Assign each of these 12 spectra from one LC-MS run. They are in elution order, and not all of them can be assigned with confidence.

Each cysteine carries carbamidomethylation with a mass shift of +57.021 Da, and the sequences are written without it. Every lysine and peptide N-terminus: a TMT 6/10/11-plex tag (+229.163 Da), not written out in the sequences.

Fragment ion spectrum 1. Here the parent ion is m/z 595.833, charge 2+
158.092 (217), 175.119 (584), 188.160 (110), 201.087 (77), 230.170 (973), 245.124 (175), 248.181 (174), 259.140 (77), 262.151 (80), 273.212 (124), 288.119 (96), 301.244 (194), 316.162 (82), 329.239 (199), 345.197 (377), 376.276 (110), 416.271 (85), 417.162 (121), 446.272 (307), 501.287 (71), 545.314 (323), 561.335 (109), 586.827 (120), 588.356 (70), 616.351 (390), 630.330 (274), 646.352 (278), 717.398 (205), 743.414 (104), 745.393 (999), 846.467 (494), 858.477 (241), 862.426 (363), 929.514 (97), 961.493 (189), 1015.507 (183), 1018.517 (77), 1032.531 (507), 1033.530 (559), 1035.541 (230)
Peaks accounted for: y1 +R at 175.119, y2 +S at 262.151, y4 +LA at 446.272, y6 +AE at 646.352, y8 +SE at 862.426, b1 +V at 329.239, b2 +S at 416.271, b3 +E at 545.314, b4 +A at 616.351, b5 +E at 745.393, b6 +L at 858.477, b7 +A at 929.514, y1-NH3 at 158.092, y2-NH3 at 245.124, y3-NH3 at 316.162, a1 at 301.244, a4 at 588.356, a5 at 717.398, p-H2O++ at 586.827, internal EA at 201.087, internal SEA at 288.119, internal SEAE at 417.162, whole tag at 230.170
Ranking:
- VSEAELASR, probability 99%
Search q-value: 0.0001
Precursor neutral mass: 1189.651 Da

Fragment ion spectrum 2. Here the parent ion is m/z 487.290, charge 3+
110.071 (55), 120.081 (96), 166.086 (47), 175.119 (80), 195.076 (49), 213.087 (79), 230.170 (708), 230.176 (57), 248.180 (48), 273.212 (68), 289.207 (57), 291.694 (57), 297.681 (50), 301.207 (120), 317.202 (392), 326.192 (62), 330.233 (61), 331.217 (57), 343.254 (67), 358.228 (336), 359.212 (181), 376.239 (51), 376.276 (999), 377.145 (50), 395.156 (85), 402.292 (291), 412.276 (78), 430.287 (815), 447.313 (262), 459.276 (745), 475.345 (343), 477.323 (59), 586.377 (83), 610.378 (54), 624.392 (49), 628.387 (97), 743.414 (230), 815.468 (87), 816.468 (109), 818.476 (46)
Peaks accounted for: y1 +K at 376.276, y2 +V at 475.345, b1 +S at 317.202, b2 +I at 430.287, b4 +PT at 628.387, b5 +D at 743.414, y3-NH3 at 586.377, b2-H2O at 412.276, b4-H2O at 610.378, a1 at 289.207, a2 at 402.292, whole tag at 230.170
Ranking:
- SIPTDNQVK, probability 99%
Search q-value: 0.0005
Precursor neutral mass: 1458.848 Da

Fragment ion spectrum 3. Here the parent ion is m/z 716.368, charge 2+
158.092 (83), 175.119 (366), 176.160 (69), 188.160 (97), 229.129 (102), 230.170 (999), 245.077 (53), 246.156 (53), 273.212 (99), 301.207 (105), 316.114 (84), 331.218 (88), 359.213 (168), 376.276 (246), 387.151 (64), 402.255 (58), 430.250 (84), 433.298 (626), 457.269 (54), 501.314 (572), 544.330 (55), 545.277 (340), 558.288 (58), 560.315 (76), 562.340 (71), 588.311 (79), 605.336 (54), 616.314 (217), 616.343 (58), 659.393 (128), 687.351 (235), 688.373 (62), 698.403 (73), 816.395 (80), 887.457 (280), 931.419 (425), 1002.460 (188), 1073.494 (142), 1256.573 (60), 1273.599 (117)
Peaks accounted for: y1 +R at 175.119, y2 +A at 246.156, y5 +AAL at 501.314, y6 +D at 616.343, y9 +AAE at 887.457, b1 +A at 301.207, b2 +E at 430.250, b3 +D at 545.277, b4 +A at 616.314, b5 +A at 687.351, b6 +E at 816.395, b7 +D at 931.419, b8 +A at 1002.460, b9 +A at 1073.494, y1-NH3 at 158.092, y2-NH3 at 229.129, a1 at 273.212, a2 at 402.255, internal ED at 245.077, internal EDA at 316.114, internal EDAA at 387.151, whole tag at 230.170
Ranking:
- AEDAAEDAALAR, probability 99%
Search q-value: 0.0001
Precursor neutral mass: 1430.721 Da

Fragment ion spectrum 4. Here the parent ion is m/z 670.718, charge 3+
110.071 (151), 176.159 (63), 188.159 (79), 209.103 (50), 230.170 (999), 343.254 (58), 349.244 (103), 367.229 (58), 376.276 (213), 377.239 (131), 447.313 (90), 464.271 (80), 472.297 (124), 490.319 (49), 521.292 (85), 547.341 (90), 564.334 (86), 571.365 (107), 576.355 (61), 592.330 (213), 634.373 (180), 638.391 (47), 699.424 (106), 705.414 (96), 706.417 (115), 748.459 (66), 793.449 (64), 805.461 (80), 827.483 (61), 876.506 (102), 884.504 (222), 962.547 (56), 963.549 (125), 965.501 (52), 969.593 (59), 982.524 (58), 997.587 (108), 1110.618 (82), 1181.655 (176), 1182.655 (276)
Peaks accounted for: y1 +K at 376.276, y2 +A at 447.313, y3 +E at 576.355, y5 +TQ at 805.461, y6 +A at 876.506, y9++ +GLH at 592.330, b1 +L at 343.254, b2 +E at 472.297, b3 +V at 571.365, b4 +Q at 699.424, b5 +Q at 827.483, b6 +G at 884.504, b7 +L at 997.587, a7 at 969.593, immonium H at 110.071, whole tag at 230.170
Ranking:
- LEVQQGLHATQEAK, probability 99%
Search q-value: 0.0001
Precursor neutral mass: 2009.132 Da
Further peaks fit a co-eluting peptide: FSGAISGNK [z=2] - b2 at 464.271, y2 at 490.319, b3 at 521.292, y3 at 547.341, y4 at 634.373, b5 at 705.414, y8 at 962.547

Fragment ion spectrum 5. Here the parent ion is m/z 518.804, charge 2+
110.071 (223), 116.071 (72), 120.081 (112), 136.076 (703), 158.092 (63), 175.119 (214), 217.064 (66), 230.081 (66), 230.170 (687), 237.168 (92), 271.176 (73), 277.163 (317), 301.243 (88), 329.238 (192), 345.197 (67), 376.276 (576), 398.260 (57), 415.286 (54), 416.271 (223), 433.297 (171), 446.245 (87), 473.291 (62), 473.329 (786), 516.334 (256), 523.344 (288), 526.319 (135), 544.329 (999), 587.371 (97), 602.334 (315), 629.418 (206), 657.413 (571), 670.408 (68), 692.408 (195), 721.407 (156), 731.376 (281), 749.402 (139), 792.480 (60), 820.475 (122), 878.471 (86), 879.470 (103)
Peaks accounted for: y1 +R at 175.119, y6 at 692.408, b1 +D at 345.197, b2 +T at 446.245, b4 +VG at 602.334, b5 +F at 749.402, y1-NH3 at 158.092, y2-NH3 at 271.176, a5 at 721.407, immonium F at 120.081, whole tag at 230.170
Ranking:
- DTVGFLR, probability 90%
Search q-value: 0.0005
Precursor neutral mass: 1035.593 Da
Further peaks fit a co-eluting peptide: VSQLYM[+15.9949]NPK [z=3] - y1 at 376.276, b2 at 416.271, y2 at 473.329, b3 at 544.329, y3 at 587.371, b4 at 657.413, b5 at 820.475

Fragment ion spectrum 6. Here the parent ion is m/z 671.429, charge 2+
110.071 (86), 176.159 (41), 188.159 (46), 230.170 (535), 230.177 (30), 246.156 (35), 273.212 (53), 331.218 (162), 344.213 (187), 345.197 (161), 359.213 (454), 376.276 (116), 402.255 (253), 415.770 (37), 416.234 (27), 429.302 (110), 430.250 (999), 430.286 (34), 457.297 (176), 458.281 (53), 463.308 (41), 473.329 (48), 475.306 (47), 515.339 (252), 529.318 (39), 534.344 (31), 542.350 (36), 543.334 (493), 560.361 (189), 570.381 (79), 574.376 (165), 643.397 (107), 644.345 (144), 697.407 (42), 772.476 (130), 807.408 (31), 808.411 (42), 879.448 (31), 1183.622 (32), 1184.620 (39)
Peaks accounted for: y1 +K at 376.276, y3 +PT at 574.376, y5 +PT at 772.476, b1 +N at 344.213, b2 +I at 457.297, b3 +I at 570.381, a2 at 429.302, whole tag at 230.170
Ranking:
- NIIPTPTK, probability 60%
- NLLPTPTK, probability 15%
- NILPTPTK, probability 15%
Leucine and isoleucine cannot be told apart here.
Precursor neutral mass: 1340.843 Da
Further peaks fit a co-eluting peptide: DLADYASK [z=2] - b2 at 458.281, y2 at 463.308, b3 at 529.318, y3 at 534.344, b4 at 644.345, y4 at 697.407, b5 at 807.408

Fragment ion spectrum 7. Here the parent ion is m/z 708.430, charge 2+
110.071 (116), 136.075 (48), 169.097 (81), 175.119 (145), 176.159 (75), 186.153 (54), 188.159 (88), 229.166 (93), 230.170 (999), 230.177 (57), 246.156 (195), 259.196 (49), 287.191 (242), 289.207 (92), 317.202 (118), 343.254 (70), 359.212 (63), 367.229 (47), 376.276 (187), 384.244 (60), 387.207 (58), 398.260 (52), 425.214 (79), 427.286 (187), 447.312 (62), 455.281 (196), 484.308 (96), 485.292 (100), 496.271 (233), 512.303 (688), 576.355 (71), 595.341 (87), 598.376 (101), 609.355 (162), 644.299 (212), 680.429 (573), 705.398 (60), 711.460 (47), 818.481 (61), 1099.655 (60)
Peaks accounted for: y1 +K at 376.276, y3 +AE at 576.355, y4 +E at 705.398, y5 +L at 818.481, y8 +PAI at 1099.655, b1 +S at 317.202, b3 +PA at 485.292, b4 +I at 598.376, b5 +L at 711.460, a1 at 289.207, whole tag at 230.170
Ranking:
- SPAILEAEK, probability 90%
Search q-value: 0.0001
Precursor neutral mass: 1414.845 Da

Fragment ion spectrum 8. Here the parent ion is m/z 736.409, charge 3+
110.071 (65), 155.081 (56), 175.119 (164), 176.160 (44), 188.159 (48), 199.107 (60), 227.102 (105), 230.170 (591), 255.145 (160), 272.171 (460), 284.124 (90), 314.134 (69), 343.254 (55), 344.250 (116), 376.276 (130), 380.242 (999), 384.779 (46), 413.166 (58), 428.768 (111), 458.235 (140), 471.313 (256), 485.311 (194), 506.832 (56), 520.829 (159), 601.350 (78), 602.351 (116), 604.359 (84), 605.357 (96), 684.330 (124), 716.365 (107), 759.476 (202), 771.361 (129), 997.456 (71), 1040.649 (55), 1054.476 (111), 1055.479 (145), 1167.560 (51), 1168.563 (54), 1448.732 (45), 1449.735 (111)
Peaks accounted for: y1 +R at 175.119, y2 +P at 272.171, y4 +GE at 458.235, y6 +PE at 684.330, y7 +S at 771.361, y9 +PE at 997.456, y10 +G at 1054.476, y11 +L at 1167.560, y14 +PLA at 1448.732, b3 +KGD at 759.476, b3++ at 380.242, b4++ +P at 428.768, b5++ +L at 485.311, b6 +A at 1040.649, b6++ at 520.829, y2-NH3 at 255.145, y14-NH3++ at 716.365, internal GP at 155.081, internal PE-CO at 199.107, internal PE at 227.102, internal GPE at 284.124, internal PES at 314.134, internal PEGE at 413.166, whole tag at 230.170, y10 13C at 1055.479, y11 13C at 1168.563
Ranking:
- KGDPLALGPESPEGEPR, probability 99%
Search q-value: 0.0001
Precursor neutral mass: 2206.205 Da

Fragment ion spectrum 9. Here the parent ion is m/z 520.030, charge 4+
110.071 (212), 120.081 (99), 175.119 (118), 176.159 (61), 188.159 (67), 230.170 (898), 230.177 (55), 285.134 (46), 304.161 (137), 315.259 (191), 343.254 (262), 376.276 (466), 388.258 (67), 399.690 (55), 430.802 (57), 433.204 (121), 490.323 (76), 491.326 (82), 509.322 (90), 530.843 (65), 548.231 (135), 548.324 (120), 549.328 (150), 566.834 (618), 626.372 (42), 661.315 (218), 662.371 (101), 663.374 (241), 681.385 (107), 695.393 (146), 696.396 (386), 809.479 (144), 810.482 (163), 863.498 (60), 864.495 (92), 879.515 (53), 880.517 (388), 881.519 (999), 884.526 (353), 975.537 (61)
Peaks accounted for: y1 +R at 175.119, y2 +E at 304.161, y3 +E at 433.204, y4 +D at 548.231, y5 +L at 661.315, y6++ +H at 399.690, b3++ +KTS at 388.258, b5++ +LE at 509.322, b6++ +D at 566.834, immonium H at 110.071, immonium F at 120.081, whole tag at 230.170
Ranking:
- KTSLEDFHLDEER, probability 99%
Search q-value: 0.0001
Precursor neutral mass: 2076.091 Da

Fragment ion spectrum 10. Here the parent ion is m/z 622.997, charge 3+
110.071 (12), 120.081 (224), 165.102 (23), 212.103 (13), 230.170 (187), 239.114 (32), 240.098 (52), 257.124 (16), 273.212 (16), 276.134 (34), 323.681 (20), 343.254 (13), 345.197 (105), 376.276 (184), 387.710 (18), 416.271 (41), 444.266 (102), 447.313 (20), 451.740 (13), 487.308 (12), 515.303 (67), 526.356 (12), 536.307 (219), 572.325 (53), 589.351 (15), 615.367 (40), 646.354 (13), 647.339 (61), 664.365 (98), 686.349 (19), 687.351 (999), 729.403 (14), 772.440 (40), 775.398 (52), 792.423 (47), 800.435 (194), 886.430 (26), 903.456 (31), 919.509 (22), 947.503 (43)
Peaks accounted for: y1 +K at 376.276, y2 +C at 536.307, y3 +Q at 664.365, y4 +Q at 792.423, b1 +D at 345.197, b2 +V at 444.266, b3 +A at 515.303, b4 +G at 572.325, b5 +D at 687.351, b6 +I at 800.435, b7 +F at 947.503, y3-H2O at 646.354, y3-NH3 at 647.339, y4-NH3 at 775.398, y5-NH3 at 903.456, a2 at 416.271, a3 at 487.308, a6 at 772.440, a7 at 919.509, internal QQ at 257.124, internal FQ at 276.134, immonium F at 120.081, whole tag at 230.170
Ranking:
- DVAGDIFQQQCK, probability 99%
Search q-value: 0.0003
Precursor neutral mass: 1865.969 Da

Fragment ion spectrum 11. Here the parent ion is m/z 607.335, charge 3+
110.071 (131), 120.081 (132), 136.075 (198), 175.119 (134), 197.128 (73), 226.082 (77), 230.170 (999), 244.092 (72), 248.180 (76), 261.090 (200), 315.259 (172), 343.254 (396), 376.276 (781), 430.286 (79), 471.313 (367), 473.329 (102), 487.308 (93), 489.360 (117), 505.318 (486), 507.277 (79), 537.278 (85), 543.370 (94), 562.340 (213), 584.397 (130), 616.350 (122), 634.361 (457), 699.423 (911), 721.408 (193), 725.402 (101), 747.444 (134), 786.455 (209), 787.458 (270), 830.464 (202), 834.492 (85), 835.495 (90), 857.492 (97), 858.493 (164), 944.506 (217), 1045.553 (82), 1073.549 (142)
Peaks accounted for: y1 +K at 376.276, y2 +E at 505.318, y3 +E at 634.361, y4 +L at 747.444, b1 +L at 343.254, b2 +Q at 471.313, b3 +L at 584.397, b4 +D at 699.423, b5 +M at 830.464, b6 +N at 944.506, b7 +E at 1073.549, y2-H2O at 487.308, y3-H2O at 616.350, a1 at 315.259, a7 at 1045.553, internal NE-H2O at 226.082, internal NE at 244.092, whole tag at 230.170
Ranking:
- LQLDMNELEEK, probability 99%
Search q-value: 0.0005
Precursor neutral mass: 1818.983 Da

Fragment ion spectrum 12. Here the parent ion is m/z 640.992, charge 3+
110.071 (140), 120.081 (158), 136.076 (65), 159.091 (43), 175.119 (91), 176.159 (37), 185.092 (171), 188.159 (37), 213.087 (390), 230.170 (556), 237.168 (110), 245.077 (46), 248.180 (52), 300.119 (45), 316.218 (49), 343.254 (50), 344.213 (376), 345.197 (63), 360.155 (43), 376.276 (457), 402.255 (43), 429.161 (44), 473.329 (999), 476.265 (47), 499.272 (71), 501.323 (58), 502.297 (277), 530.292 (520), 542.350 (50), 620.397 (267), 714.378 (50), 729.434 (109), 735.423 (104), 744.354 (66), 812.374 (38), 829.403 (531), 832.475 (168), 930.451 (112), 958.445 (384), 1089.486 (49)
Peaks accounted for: y1 +K at 376.276, y2 +P at 473.329, y2++ at 237.168, y3 +F at 620.397, y4 +D at 735.423, y5 +P at 832.475, b1 +N at 344.213, b2 +W at 530.292, b4 +PS at 714.378, b5 +D at 829.403, b6 +E at 958.445, b7 +M at 1089.486, b5-NH3 at 812.374, a1 at 316.218, a2 at 502.297, a6 at 930.451, internal PS at 185.092, internal PD at 213.087, internal DE at 245.077, internal PSD at 300.119, internal PDF at 360.155, internal PSDE at 429.161, immonium F at 120.081, immonium W at 159.091, whole tag at 230.170
Ranking:
- NWPSDEMPDFPK, probability 99%
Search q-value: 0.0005
Precursor neutral mass: 1919.954 Da

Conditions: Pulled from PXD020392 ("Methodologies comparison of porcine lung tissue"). This sample is of Sus scrofa domesticus origin. Enzyme: trypsin. Fragmentation: HCD; instrument: Orbitrap Fusion Lumos.